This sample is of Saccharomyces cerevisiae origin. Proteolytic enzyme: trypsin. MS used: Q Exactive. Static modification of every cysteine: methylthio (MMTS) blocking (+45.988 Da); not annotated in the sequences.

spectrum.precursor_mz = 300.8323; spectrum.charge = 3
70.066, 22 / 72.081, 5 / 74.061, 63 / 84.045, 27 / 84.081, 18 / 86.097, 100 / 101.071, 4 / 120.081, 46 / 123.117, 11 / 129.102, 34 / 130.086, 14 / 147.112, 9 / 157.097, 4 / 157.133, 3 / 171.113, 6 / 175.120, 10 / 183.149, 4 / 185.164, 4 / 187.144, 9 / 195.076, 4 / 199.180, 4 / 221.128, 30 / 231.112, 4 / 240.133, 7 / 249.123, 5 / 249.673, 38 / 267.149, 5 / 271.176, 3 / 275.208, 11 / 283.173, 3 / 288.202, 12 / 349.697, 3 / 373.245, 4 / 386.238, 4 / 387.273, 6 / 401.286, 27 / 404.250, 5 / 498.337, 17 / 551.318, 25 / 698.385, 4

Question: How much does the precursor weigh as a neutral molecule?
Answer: Subtract 1.00728 from the m/z and multiply the result by 3: 899.475 Da.

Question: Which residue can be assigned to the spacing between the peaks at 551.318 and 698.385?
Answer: The distance between the peaks is 147.067, which fits the residue mass of phenylalanine (F), 147.068.

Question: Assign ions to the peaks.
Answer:
ion	m/z
y1	147.112
y1++	74.061
y2	275.208
y3	404.250
y4	551.318
y5	698.385
y5++	349.697
y6+++	267.149
y1-H2O	129.102
y1-NH3	130.086
y3-H2O	386.238
immonium E-H2O	84.045
immonium K-NH3	84.081
immonium F	120.081

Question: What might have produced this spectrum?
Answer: TTFFEKK
Confidence: near certain
Other candidates: none found